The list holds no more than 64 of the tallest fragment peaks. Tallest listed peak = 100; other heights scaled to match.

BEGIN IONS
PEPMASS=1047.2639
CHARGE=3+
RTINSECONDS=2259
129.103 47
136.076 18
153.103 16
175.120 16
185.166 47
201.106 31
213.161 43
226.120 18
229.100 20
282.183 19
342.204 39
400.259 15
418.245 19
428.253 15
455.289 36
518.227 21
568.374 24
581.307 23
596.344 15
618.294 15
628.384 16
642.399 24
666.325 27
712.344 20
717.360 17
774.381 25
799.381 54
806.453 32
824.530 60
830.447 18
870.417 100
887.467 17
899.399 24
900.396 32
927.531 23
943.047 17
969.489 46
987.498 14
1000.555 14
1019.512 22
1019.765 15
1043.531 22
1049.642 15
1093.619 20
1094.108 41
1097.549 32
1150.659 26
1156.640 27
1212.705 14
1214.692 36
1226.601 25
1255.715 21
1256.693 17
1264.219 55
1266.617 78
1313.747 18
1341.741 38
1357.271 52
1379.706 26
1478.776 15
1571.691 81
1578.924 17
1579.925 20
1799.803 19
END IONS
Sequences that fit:
1. GLTGVSVVQITGGSPHAPLLVGTAGEVPVIASR, fairly high
Elemental formula: C139H235N39O43; Calculated mass: 3138.7401 Da; Error: +9.5 ppm; Protein match: Mce/MlaD domain-containing protein (DVU_0610, Q72EG8); Residues: 104-136; Protein's organism: Nitratidesulfovibrio vulgaris; Observed mass: 3138.770 Da
Peak identities: b2-H2O = 153.103 | y1 = 175.120 | a5 = 400.259 | b5 = 428.253 | b7-H2O = 596.344 | y6 = 642.399 | y9 = 927.531 | b20++ = 943.047 | y23++ = 1093.619 | y12 = 1156.640 | y13 = 1255.715 | b14 = 1256.693 | y16 = 1578.924 | y16 13C = 1579.925

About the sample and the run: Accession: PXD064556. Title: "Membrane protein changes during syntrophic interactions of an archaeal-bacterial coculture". Organisms in this study: Nitratidesulfovibrio vulgaris str. Hildenborough and Methanococcus maripaludis S2. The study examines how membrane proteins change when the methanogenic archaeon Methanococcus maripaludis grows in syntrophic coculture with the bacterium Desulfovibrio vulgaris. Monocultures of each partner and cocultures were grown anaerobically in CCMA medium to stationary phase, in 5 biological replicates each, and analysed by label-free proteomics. Recorded for this sample: material: whole cells; medium: CCMA medium, anaerobic, 37 °C; time: stationary phase. Protease used: trypsin. MS/MS on Orbitrap Exploris 480, fragmentation by HCD.